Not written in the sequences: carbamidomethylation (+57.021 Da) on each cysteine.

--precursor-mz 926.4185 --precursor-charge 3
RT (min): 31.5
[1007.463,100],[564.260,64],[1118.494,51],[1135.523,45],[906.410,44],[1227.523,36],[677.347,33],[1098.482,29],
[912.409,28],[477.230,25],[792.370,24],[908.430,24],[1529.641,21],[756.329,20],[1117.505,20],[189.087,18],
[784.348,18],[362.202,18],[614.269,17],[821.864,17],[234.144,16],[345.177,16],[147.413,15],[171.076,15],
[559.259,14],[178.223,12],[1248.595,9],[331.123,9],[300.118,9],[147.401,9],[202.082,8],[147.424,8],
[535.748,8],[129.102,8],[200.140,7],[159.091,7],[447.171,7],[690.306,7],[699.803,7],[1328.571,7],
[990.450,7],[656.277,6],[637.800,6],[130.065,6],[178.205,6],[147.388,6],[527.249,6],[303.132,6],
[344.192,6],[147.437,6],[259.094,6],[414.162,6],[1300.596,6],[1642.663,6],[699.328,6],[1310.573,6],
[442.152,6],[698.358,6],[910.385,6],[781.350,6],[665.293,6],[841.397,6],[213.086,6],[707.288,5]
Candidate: STEESLHQWETSNIQTNDISDQSK
Assignment confidence: high, 99%
Modifications: none
Formula: C114H177N33O48
Calculated monoisotopic mass: 2776.2424 Da
Precursor error: -3.1 ppm
Explained intensity: 80%
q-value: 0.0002
Neutral mass: 2776.234 Da
Peaks accounted for: y2 234.14; y3 362.20; y4 477.23; y5 564.26; y6 677.35; y7 792.37; y8 906.41; y9 1007.46; y10 1135.52; y11 1248.60; b2 189.09; b4 447.17; b7 784.35; b8 912.41; b9 1098.48; b10 1227.52; b10^2+ 614.27; b11 1328.57; b13 1529.64; b14^2+ 821.86; y1-18 129.10; y3-18 344.19; y3-17 345.18; y9-17 990.45; y10-18 1117.51; y10-17 1118.49; y10-18^2+ 559.26; b2-18 171.08; b3-18 300.12; b11-18 1310.57; b11-17^2+ 656.28; b12-17^2+ 699.80; b13-18^2+ 756.33; SN internal 202.08; EE internal 259.09; TSN internal 303.13; TND internal 331.12; W immonium 159.09

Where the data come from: Conditions of this sample: run type: standard; material: synthetic tryptic peptide pool. For these measurements the instrument was Orbitrap Fusion ETD and fragmentation was done by HCD. Origin: chemical peptide synthesis.